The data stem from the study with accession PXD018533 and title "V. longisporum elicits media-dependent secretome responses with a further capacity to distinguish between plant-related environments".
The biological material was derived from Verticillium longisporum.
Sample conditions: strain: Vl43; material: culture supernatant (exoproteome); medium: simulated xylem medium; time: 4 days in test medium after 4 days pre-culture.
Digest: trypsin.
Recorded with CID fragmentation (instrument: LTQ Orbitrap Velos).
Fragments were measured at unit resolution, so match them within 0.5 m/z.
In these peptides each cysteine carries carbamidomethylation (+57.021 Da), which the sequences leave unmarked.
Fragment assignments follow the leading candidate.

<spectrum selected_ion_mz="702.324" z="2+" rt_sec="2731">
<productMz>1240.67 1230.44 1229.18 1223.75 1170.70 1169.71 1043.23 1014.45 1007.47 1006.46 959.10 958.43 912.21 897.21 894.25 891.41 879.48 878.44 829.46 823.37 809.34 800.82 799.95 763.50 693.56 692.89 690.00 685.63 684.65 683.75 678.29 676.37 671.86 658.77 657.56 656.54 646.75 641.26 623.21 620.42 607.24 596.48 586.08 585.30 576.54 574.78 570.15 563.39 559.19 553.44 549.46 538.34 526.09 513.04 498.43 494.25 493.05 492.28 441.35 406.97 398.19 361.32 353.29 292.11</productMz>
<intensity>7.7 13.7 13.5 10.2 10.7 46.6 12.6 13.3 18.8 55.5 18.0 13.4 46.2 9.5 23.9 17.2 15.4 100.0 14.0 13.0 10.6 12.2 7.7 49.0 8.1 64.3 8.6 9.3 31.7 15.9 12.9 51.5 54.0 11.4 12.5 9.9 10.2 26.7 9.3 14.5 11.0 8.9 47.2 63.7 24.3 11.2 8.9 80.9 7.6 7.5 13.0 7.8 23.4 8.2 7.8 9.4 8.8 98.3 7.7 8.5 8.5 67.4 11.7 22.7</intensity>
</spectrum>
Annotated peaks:
361.32,y2
492.28,y3
563.39,y4
676.37,y5
763.50,y6
878.44,y7
1006.46,y8
1169.71,y9
585.30,y9++
1240.67,y10
398.19,b3
526.09,b4
641.26,b5
912.21,b8
623.21,b5-H2O
823.37,b7-H2O
498.43,a4
692.89,p-H2O++
879.48,y7 13C
1007.47,y8 13C
1170.70,y9 13C
Likeliest peptide: YAYQDSLAMWR (confidence 99%)
PTMs: none; Calculated mass: 1402.6340 Da; Matched intensity: 59%; Backbone bonds with an ion: 9 of 10; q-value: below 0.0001; Precursor neutral mass: 1402.633 Da; Order not fixed by the main ion series: W10-R11